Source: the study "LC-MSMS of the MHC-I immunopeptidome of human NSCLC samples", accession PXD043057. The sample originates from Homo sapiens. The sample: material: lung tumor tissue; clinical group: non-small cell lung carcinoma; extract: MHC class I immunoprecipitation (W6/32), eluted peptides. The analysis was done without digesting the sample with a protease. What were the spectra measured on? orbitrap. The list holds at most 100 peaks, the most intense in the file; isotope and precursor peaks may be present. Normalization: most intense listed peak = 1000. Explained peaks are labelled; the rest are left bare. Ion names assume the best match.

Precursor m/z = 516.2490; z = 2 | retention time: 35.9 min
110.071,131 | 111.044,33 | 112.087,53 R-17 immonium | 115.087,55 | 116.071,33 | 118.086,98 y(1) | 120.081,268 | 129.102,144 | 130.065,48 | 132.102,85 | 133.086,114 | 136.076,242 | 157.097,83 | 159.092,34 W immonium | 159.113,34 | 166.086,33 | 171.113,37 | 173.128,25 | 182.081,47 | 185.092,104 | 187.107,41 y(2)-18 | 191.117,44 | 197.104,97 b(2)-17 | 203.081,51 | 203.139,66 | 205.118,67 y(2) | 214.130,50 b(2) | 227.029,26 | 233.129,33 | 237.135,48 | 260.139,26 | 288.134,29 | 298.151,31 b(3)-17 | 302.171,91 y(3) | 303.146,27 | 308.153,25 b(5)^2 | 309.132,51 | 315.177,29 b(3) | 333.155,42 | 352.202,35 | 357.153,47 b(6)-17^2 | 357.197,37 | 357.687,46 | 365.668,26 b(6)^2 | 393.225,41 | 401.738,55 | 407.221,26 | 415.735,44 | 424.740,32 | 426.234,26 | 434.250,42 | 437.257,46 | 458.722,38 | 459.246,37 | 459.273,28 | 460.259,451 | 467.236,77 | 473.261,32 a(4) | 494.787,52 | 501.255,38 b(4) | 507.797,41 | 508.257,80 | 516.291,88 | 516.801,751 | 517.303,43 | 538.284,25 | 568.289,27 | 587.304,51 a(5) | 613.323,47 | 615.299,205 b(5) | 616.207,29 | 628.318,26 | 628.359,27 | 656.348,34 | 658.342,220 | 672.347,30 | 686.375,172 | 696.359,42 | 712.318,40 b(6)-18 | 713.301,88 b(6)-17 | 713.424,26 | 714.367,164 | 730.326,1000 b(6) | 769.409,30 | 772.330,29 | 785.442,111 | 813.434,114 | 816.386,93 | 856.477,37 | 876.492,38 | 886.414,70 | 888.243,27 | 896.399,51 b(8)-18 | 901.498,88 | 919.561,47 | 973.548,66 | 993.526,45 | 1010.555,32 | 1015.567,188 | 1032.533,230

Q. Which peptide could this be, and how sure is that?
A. GRTWNDPSV - firm, 99%

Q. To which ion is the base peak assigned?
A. m/z 730.326 is due to b(6), that is, the first 6 residues (GRTWND), charge 1+.